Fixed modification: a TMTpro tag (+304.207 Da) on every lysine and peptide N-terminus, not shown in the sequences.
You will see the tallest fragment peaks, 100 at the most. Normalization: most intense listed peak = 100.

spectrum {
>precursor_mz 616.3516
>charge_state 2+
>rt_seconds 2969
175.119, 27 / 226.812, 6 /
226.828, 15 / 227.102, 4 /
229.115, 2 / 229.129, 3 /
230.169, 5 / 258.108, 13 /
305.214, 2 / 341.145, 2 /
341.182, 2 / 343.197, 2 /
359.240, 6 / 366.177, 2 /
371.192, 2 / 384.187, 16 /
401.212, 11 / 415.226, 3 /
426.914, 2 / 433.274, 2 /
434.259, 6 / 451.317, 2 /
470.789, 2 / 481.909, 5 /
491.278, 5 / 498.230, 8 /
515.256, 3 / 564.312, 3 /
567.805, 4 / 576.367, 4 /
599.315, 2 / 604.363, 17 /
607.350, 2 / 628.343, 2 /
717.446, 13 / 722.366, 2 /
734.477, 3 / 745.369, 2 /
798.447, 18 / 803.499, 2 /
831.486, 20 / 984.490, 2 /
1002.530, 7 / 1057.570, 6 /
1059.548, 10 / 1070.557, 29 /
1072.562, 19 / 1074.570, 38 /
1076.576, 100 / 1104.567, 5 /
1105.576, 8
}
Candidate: EGLINPER
Probability correct: 99%
Modifications: only the fixed ones
Molecular formula: C47[13C]7H91N13[15N]2O17
Calculated monoisotopic mass: 1230.6893 Da
Precursor mass error: -0.5 ppm
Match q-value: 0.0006
Order not fixed by the main ion series: P6-E7
Ion assignments:
| m/z | ion |
|---|---|
| 175.119 | y1 |
| 305.214 | whole tag |
| 341.145 | int. NPE |
| 384.187 | y3-NH3 |
| 401.212 | y3 |
| 434.259 | b1 |
| 491.278 | b2 |
| 498.230 | y4-NH3 |
| 515.256 | y4 |
| 576.367 | a3 |
| 604.363 | b3 |
| 607.350 | p-H2O²⁺ |
| 628.343 | y5 |
| 717.446 | b4 |
| 798.447 | y7 |
| 803.499 | a5 |
| 831.486 | b5 |
| 1057.570 | b7 |

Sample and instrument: Peptides were produced with trypsin as the protease. Spectra from Orbitrap Fusion Lumos.